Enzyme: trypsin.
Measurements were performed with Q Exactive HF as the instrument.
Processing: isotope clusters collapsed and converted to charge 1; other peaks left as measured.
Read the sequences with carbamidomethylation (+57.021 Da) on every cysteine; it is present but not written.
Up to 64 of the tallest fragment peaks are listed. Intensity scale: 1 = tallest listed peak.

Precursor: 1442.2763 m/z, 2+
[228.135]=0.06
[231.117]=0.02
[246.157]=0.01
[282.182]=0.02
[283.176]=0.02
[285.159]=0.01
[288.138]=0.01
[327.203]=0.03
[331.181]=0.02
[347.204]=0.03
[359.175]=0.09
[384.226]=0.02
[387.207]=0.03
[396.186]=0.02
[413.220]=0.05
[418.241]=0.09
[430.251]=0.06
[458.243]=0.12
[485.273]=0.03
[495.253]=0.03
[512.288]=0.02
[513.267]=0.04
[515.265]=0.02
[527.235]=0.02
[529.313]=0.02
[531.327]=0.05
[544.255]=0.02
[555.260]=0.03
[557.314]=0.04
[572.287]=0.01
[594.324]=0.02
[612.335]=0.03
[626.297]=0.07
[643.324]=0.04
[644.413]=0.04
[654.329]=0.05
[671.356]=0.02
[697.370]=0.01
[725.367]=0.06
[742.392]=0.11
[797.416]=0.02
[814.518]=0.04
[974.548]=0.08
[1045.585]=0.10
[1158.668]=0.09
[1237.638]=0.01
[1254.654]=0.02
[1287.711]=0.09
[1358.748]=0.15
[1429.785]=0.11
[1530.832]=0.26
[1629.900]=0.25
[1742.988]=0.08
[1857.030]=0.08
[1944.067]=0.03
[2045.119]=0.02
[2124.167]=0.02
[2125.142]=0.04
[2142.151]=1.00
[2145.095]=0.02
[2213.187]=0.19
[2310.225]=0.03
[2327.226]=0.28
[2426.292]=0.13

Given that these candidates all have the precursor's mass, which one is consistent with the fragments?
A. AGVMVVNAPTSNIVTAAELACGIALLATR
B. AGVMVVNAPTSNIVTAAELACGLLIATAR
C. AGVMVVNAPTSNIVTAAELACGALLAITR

AGVMVVNAPTSNIVTAAELACGLLIATAR, listed as B. b and y ions matched: 26 for A, 29 for B and 24 for C.

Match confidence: 99%
Fragment annotation:
mz,ion
228.135,b3
231.117,internal VM
246.157,y2
288.138,internal GVM
327.203,internal NIV
331.181,a4
347.204,y3
359.175,b4
384.226,internal VVNA
387.207,internal GVMV
418.241,y4
430.251,a5
458.243,b5
513.267,internal PTSNI
531.327,y5
557.314,b6
612.335,internal PTSNIV
644.413,y6
654.329,b7-17
671.356,b7
725.367,b8-17
742.392,b8
814.518,y8
974.548,y9
1045.585,y10
1158.668,y11
1237.638,b13-17
1254.654,b13
1287.711,y12
1358.748,y13
1429.785,y14
1530.832,y15
1629.900,y16
1742.988,y17
1857.030,y18
1944.067,y19
2045.119,y20
2124.167,y21-18
2125.142,y21-17
2142.151,y21
2213.187,y22
2310.225,y23-17
2327.226,y23
2426.292,y24